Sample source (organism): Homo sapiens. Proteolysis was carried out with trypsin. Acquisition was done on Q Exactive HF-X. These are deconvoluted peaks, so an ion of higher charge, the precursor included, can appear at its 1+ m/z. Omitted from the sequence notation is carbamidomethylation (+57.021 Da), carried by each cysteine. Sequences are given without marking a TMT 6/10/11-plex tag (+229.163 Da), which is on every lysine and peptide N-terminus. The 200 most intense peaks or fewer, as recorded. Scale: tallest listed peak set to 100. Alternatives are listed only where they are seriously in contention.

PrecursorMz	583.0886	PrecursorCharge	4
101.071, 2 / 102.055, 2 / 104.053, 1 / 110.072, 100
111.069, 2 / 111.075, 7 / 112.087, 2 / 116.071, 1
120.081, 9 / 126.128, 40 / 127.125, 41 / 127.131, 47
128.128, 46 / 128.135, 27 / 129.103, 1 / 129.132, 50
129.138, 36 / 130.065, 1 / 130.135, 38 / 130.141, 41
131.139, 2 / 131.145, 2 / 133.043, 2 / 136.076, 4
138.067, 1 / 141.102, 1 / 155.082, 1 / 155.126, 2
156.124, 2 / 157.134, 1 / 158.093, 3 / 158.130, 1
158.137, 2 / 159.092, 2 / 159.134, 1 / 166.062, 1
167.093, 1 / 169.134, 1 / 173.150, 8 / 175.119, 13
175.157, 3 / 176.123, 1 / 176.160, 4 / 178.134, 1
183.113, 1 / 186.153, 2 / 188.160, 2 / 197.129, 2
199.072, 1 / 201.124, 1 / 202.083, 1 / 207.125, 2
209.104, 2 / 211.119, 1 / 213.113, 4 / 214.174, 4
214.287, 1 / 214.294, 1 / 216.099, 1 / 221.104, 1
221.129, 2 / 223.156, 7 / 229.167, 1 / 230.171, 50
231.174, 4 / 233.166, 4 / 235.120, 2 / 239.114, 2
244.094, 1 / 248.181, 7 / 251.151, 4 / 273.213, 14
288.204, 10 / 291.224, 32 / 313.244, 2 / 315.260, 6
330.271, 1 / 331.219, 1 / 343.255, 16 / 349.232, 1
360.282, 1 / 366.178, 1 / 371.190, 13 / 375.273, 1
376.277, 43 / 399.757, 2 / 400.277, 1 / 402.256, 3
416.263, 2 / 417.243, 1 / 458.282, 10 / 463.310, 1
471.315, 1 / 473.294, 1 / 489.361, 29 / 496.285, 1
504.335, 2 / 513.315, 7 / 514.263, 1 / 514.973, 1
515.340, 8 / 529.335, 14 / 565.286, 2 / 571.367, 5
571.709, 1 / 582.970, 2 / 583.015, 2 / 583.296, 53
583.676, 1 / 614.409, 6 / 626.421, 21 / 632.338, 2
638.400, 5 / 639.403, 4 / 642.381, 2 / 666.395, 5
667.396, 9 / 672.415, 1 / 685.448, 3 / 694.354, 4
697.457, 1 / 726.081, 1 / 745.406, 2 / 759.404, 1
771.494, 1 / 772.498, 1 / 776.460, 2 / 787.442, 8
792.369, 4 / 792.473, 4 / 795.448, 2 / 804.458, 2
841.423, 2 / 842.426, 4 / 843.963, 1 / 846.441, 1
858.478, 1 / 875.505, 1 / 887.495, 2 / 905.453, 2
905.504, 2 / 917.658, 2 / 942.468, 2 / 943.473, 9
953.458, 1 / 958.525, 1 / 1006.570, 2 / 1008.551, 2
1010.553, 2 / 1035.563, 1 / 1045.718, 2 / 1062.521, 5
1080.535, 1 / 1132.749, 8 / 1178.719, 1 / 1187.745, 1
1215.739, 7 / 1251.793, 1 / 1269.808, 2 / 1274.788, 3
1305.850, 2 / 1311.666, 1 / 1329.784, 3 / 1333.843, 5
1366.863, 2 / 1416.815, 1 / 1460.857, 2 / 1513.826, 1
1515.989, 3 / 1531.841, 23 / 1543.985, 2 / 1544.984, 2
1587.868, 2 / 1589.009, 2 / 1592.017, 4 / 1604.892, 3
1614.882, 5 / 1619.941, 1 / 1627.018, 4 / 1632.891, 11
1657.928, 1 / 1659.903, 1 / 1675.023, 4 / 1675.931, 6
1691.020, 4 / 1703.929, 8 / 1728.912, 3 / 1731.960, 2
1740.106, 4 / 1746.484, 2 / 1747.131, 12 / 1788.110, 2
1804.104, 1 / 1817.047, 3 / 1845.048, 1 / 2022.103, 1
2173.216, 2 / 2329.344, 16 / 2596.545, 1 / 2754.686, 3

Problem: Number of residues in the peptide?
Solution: It contains 15 residues.

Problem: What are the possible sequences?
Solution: LDLTDAKNSDTAHIK 99%

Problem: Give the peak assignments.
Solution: H immonium at 110.072; H immonium isotope at 111.075; reporter at 126.128; reporter at 127.125; reporter at 127.131; reporter at 128.128; reporter at 128.135; reporter at 129.132; reporter at 129.138; reporter at 130.135; reporter at 130.141; reporter at 131.139; reporter at 131.145; internal NS at 202.083; internal AH at 209.104; internal HI-CO at 223.156; tag ion at 230.171; tag ion isotope at 231.174; internal HI at 251.151; a1 at 315.260; b1 at 343.255; y4++ at 349.232; y1 at 376.277; y5++ at 399.757; b2 at 458.282; y2 at 489.361; y10+++ at 514.973; b3 at 571.367; y3 at 626.421; b4 at 672.415; y4 at 697.457; b5 at 787.442; b6 at 858.478; a7 at 1187.745; b7 at 1215.739; b8 at 1329.784; b9 at 1416.815; b10-H2O at 1513.826; b10 at 1531.841; a11 at 1604.892; b11-H2O at 1614.882; b11 at 1632.891; y11 at 1657.928; a12 at 1675.931; b12 at 1703.929; precursor at 2329.344

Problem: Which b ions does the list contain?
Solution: b1, b2, b3, b4, b5, b6, b7, b8, b9, b10, b11 and b12.

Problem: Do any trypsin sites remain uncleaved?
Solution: Missed cleavage count: 1; located after K7.

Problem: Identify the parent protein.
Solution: AT-rich interactive domain-containing protein 4B (ARID4B, Q4LE39), residues 682 to 696.